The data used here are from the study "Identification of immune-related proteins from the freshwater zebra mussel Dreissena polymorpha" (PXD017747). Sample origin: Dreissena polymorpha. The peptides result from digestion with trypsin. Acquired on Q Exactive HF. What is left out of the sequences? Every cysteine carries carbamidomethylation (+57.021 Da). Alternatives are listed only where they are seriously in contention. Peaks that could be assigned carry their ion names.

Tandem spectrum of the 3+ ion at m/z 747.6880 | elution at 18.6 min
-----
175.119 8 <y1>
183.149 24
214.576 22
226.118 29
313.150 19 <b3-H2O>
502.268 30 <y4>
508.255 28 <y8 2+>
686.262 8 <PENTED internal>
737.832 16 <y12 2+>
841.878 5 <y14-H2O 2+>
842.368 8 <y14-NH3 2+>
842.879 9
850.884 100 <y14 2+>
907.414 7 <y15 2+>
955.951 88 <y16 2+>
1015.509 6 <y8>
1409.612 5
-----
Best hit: SDKPIPENTEDNRQDVNNR
Estimated confidence: 90%
Theoretical neutral mass: 2240.0418 Da
Error: +0.2 ppm
Share of listed intensity explained: 78%
From protein: Uncharacterized protein (DPMN_185310, A0A9D4DK61)
Position in protein: 303-321
Species: Dreissena polymorpha
Observed mass: 2240.042 Da
Order not shown by the fragments: S1-K3, P6-E7, N8-D11, N12-D15, V16-N18